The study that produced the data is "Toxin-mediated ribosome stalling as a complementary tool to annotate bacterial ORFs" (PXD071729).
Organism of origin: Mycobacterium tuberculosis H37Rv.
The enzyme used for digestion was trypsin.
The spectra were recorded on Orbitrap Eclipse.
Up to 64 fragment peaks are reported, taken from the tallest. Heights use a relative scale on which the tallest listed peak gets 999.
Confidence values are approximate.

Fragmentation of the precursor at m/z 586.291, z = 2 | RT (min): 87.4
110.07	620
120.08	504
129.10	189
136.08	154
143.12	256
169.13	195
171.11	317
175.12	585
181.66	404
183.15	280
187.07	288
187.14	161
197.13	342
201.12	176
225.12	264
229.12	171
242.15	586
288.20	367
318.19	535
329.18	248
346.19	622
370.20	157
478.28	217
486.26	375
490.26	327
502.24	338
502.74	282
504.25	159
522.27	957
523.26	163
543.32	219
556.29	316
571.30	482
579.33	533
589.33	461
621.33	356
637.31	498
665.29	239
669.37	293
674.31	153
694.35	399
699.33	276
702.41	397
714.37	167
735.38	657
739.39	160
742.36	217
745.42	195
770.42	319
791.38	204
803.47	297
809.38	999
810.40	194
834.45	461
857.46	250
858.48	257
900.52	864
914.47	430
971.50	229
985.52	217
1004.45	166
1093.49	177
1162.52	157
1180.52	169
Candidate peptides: {"ADAGSTLSFFR": "90%"}
Modified residues: none | Elemental formula: C52H78N14O17 | Calculated monoisotopic mass: 1170.5669 Da | Share of listed intensity explained: 15% | Bond coverage: 7 of 10 | Taxon: Mycobacterium tuberculosis | Residues the ladder does not order: A1-D2, S8-F10
What each peak is: 175.12 y1; 120.08 imm F; 914.47 y8; 770.42 y6; 556.29 y4; 669.37 y5; 187.07 b2; 857.46 y7; 985.52 y9